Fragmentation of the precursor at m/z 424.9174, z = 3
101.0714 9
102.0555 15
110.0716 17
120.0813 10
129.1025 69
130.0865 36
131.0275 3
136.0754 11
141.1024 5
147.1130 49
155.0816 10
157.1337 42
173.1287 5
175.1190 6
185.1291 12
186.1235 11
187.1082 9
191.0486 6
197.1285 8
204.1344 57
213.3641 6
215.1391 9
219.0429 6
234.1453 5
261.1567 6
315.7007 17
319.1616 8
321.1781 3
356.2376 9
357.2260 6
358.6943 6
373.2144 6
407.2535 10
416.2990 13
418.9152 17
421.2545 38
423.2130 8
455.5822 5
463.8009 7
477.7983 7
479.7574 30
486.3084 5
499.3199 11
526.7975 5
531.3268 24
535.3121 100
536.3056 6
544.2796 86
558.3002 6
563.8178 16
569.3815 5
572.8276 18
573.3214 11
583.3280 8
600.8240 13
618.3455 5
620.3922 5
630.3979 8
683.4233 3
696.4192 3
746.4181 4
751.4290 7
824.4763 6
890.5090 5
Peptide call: RRTVSLQIDGK, 99%
Modified residues: none
Chemical formula: C53H97N19O17
Intensity explained: 46%
Bonds covered: 5 of 10
Protein match: GTP-binding protein Di-Ras2 (Diras2, Q5PR73)
Position in protein: 171-181
Peak assignments:
mz,ion
535.3121,b9++
129.1025,y1-H2O+
204.1344,y2+
147.1130,y1+
421.2545,b7++
130.0865,y1-NH3+
418.9152,precursor-H2O+++
563.8178,b10++
186.1235,y2-H2O+
187.1082,y2-NH3+
101.0714,Imm-Q
583.3280,b5-NH3+
319.1616,y3+
477.7983,b8++
357.2260,b6++
824.4763,b7-NH3+
526.7975,b9-NH3++
696.4192,b6-NH3+

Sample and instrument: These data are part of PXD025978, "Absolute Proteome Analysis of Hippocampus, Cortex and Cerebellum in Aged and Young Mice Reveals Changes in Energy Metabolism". The sample was taken from Mus musculus. Conditions of this sample: strain: C57BL/10J; extract: SDS lysate, MED FASP LysC and trypsin digest. Proteins were digested with trypsin. Acquired on Q Exactive HF with HCD.